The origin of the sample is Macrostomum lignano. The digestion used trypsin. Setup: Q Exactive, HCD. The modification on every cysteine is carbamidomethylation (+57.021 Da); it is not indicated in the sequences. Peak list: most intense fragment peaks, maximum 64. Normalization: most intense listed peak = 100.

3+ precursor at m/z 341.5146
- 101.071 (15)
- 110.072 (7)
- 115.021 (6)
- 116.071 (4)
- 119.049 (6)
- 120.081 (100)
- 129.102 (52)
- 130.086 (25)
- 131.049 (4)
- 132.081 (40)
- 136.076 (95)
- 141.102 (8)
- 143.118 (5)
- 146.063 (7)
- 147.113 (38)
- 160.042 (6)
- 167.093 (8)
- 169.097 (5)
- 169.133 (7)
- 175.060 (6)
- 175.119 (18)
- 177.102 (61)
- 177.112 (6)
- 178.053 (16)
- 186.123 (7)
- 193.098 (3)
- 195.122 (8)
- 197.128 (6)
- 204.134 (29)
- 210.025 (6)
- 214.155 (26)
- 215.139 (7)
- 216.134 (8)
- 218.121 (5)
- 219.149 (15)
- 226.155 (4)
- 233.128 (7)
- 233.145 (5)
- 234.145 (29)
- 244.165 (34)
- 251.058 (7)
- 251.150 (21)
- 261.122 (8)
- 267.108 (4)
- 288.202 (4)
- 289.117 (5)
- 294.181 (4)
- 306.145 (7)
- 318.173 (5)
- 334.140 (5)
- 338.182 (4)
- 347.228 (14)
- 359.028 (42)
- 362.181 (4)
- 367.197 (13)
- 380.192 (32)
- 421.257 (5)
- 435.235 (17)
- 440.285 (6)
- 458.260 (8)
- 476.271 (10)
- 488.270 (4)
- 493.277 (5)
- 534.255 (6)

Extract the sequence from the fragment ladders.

The precursor at m/z 341.5146 with charge 3+ has a neutral mass of 1021.522 Da.

y series read C-terminus first; origin at water plus a proton (19.018):
y1 147.113: +128.095 = K
y2 204.134: +57.021 = G
y3 367.197: +163.063 = Y
The gap from the last y ion to the whole peptide (MH+) is 655.33, which corresponds to residues left unassigned

b series | from N-terminus | start H+ (1.007):
b2 251.150: +250.143 = possibly H + L/I (order not shown)
b3 380.192: +129.042 = E
b4 493.277: +113.085 = L/I

Joining the ladders at b 493.277 and y 367.197: 163.06 = Y

These singly charged ions give only part of the sequence: {250.143}ELYYGK. L = Leu or Ile.

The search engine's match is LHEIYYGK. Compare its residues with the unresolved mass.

Gap 250.143 -> LH (250.143)
The whole peptide comes to 1021.523 Da, against 1021.522 measured.

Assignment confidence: very strong
Peak labels:
- y1, 147.113
- y2, 204.134
- y3, 367.197
- b2, 251.150
- b3, 380.192
- b4, 493.277
- y1-18, 129.102
- y1-17, 130.086
- y2-18, 186.123
- b3-18, 362.181
- Imm-H, 110.072
- Imm-Y, 136.076